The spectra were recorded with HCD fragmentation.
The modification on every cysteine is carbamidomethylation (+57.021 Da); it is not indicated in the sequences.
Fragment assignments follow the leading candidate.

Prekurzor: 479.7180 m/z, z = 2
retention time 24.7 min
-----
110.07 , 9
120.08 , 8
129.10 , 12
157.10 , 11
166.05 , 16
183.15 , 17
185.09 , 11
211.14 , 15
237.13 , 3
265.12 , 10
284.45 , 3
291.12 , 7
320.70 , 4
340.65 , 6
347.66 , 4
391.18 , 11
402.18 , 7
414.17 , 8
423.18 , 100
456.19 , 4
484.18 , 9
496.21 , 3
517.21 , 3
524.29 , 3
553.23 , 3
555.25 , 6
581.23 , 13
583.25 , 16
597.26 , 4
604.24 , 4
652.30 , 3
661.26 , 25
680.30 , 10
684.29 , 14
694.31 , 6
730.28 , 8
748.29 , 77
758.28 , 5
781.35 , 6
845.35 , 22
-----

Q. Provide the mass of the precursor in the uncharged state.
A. 957.421 Da. Working: subtract the proton mass 1.00728 from the m/z, then multiply by 2.

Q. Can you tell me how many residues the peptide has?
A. It has 9 residues.

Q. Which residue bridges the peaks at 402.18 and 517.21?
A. Gap of 115.03 observed, consistent with residue mass 115.03 for aspartate (D).

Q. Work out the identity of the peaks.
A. y1 (166.05); y2 (265.12); y3 (402.18); y4 (517.21); y5 (604.24); y6 (661.26); y7 (748.29); y8 (845.35); y8^2+ (423.18); b2 (211.14); b7 (694.31); b7^2+ (347.66); y6-64 (597.26); y7-64 (684.29); y7-18 (730.28); y8-64 (781.35); y8-64^2+ (391.18); y8-18^2+ (414.17); a2 (183.15); internal PS-28 (157.10); internal PS (185.09); internal HV (237.13); internal PSGSDH (581.23); H immonium (110.07)

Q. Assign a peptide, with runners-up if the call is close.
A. LPSGSDHVM[Oxidation] (confident, 99%)

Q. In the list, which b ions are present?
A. b2 and b7.

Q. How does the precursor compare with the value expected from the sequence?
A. Using the theoretical m/z of 479.7186, one obtains an error of -1.2 ppm.